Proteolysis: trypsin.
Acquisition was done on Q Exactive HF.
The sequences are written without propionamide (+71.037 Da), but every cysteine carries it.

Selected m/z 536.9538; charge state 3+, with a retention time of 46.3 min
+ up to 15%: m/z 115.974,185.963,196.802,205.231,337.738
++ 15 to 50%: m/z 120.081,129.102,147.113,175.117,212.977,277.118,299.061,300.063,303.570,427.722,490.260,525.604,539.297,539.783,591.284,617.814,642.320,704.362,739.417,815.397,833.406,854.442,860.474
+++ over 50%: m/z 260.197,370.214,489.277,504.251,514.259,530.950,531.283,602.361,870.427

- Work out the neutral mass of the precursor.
  Evaluating 3 × (m/z − 1.00728) gives 1607.840 Da.

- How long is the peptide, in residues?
  Residues: 13.

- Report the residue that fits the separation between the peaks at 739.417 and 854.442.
  The separation is 115.025, consistent with aspartate (D) at residue mass 115.027.

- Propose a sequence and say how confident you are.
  {"RLEDQLDHLNVTR": "confident"}

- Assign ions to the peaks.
    175.117 y1
  489.277 y4
  602.361 y5
  739.417 y6
  370.214 y6(2+)
  854.442 y7
  427.722 y7(2+)
  514.259 b4
  642.320 b5
  870.427 b7
  504.251 b8(2+)
  617.814 b10(2+)
  539.297 y9-H2O(2+)
  539.783 y9-NH3(2+)
  530.950 p-H2O(3+)
  531.283 p-NH3(3+)

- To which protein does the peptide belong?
  Large ribosomal subunit protein mL63 (MRPL57, Q3ZC04), residues 87 to 99.